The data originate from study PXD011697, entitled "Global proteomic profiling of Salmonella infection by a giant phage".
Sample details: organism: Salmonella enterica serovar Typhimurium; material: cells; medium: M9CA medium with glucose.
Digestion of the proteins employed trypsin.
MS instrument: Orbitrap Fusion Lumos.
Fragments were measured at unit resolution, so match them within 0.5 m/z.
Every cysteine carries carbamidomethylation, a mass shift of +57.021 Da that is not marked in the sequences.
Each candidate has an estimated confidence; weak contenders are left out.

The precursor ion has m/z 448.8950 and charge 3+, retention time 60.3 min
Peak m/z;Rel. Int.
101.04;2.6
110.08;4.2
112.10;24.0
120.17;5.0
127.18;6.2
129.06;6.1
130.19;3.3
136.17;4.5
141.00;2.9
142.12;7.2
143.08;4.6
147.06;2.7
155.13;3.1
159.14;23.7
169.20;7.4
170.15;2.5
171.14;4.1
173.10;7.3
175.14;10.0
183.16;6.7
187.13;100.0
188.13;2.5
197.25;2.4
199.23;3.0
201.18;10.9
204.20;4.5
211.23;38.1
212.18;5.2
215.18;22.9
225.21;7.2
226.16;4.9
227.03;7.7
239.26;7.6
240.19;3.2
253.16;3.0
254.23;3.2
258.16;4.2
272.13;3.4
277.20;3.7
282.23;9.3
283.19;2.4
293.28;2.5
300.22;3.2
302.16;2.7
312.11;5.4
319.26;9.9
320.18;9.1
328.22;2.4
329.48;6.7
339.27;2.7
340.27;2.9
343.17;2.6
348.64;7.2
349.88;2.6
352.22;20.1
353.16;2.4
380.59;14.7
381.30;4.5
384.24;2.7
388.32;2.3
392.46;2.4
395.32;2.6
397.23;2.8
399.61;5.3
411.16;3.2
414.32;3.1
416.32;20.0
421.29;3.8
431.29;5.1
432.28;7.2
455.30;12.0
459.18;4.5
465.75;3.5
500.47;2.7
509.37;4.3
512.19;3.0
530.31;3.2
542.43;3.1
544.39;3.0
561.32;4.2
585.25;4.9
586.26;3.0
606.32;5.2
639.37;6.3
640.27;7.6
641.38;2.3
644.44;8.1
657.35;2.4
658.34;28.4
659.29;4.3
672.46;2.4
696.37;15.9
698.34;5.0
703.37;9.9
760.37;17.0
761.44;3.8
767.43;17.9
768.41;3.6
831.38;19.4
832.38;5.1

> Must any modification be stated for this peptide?
Yes, it has oxidation on M10.

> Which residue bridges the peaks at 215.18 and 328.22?
The spacing comes out at 113.04. That corresponds to leucine or isoleucine (L/I), residue mass 113.08.

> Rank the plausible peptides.
DVLSVAGPFM[+15.9949]HR
Confidence: 0.99

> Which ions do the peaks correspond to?
175.14: y1
312.11: y2
459.18: y3
606.32: y4
703.37: y5
352.22: y5^2+
760.37: y6
380.59: y6^2+
831.38: y7
416.32: y7^2+
215.18: b2
328.22: b3
585.25: b6
187.13: a2
300.22: a3
110.08: H immonium
120.17: F immonium
761.44: y6 13C
832.38: y7 13C

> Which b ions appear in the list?
b2, b3 and b6.

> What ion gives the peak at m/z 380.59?
The ion at m/z 380.59 is y6^2+, corresponding to the last 6 residues (GPFMHR), charge 2+.

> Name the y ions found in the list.
y1, y2, y3, y4, y5, y6 and y7.